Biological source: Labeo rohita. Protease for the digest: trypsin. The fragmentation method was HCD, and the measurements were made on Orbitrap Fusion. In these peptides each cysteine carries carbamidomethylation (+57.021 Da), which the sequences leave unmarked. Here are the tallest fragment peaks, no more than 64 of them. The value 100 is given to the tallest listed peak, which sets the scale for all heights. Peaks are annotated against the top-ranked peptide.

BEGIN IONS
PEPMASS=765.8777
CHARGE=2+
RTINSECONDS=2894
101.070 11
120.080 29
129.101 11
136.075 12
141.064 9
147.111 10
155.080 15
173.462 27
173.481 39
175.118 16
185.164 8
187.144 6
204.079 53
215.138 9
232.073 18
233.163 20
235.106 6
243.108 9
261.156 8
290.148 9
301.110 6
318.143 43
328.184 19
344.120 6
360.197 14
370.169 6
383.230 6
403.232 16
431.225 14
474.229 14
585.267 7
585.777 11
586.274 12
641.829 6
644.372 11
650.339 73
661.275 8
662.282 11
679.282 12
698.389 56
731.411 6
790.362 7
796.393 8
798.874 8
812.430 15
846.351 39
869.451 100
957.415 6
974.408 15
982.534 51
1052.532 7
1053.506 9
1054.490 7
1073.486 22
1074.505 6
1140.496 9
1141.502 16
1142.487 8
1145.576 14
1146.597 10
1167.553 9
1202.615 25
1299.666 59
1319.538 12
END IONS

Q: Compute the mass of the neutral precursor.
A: Result 1529.741 Da; calc: (m/z − 1.00728) × 2.

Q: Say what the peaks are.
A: 175.118 -> y_1 | 360.197 -> y_3 | 698.389 -> y_6 | 812.430 -> y_7 | 869.451 -> y_8 | 982.534 -> y_9 | 1202.615 -> y_11 | 1299.666 -> y_12 | 650.339 -> y_12++ | 232.073 -> b_2 | 641.829 -> y_12-NH3++ | 204.079 -> a_2 | 155.080 -> internal PG | 318.143 -> internal PGY | 431.225 -> internal PGYI | 101.070 -> Imm-Q | 136.075 -> Imm-Y

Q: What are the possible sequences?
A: CAPGYIGNPQLGQR [very high, 99%]

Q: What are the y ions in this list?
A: y1, y3, y6, y7, y8, y9, y11 and y12.